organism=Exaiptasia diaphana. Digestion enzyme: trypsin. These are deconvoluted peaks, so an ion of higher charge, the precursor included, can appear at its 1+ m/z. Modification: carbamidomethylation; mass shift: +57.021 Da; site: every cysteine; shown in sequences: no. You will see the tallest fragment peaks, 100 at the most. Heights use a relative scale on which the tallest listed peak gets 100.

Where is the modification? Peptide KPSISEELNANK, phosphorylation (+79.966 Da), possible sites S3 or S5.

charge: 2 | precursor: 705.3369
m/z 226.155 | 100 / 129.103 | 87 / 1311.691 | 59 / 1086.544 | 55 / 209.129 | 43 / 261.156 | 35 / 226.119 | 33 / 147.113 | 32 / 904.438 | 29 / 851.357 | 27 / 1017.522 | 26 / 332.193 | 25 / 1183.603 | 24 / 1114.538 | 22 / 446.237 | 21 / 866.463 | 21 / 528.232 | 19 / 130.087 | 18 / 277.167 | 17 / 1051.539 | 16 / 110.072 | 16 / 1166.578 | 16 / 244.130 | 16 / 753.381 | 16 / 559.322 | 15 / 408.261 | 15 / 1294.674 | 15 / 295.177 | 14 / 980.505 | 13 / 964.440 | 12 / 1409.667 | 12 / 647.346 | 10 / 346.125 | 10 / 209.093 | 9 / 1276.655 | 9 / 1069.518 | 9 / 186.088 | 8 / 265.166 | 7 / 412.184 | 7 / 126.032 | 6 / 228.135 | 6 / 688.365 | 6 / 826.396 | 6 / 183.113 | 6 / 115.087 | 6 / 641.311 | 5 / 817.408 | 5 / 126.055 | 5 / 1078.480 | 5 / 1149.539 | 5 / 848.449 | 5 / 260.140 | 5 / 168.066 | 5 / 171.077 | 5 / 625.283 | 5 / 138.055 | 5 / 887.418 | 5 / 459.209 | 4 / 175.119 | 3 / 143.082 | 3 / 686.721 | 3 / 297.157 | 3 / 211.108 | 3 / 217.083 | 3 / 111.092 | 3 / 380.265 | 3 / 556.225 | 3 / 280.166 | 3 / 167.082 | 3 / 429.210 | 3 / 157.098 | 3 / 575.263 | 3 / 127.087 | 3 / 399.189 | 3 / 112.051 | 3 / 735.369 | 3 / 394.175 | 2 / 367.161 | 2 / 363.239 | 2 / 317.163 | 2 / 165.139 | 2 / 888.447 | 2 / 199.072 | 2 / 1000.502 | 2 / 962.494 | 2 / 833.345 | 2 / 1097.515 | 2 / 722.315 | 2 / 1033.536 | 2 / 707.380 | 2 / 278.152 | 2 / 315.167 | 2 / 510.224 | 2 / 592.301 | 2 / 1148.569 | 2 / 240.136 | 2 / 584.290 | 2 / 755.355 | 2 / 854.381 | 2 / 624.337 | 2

The fragment evidence, y_8+ at 904.438 and y_9+ at 1017.522, agrees with S3 but not with S5. S3 is the site: KPS[+79.9663]ISEELNANK.

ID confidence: confident
Fragment matches: 129.10 = y_1-H2O+, 130.09 = y_1-NH3+, 147.11 = y_1+, 186.09 = internal NA, 199.07 = internal SE-H2O, 209.13 = b_2-NH3+, 217.08 = internal SE, 226.16 = b_2+, 228.14 = internal LN, 244.13 = y_2-NH3+, 261.16 = y_2+, 295.18 = b_3-H3PO4+, 315.17 = y_3-NH3+, 332.19 = y_3+, 346.13 = internal SEE, 408.26 = b_4-H3PO4+, 429.21 = y_4-NH3+, 446.24 = y_4+, 459.21 = internal ISEE, 559.32 = y_5+, 575.26 = b_10++, 592.30 = y_11-H3PO4++, 624.34 = b_6-H3PO4+, 688.37 = y_6+, 722.32 = b_6+, 753.38 = b_7-H3PO4+, 817.41 = y_7+, 833.35 = b_7-H2O+, 851.36 = b_7+, 866.46 = b_8-H3PO4+, 887.42 = y_8-NH3+, 904.44 = y_8+, 964.44 = b_8+, 980.51 = b_9-H3PO4+, 1000.50 = y_9-NH3+, 1017.52 = y_9+, 1051.54 = b_10-H3PO4+, 1078.48 = b_9+, 1086.54 = y_10-H3PO4+, 1183.60 = y_11-H3PO4+, 1409.67 = p+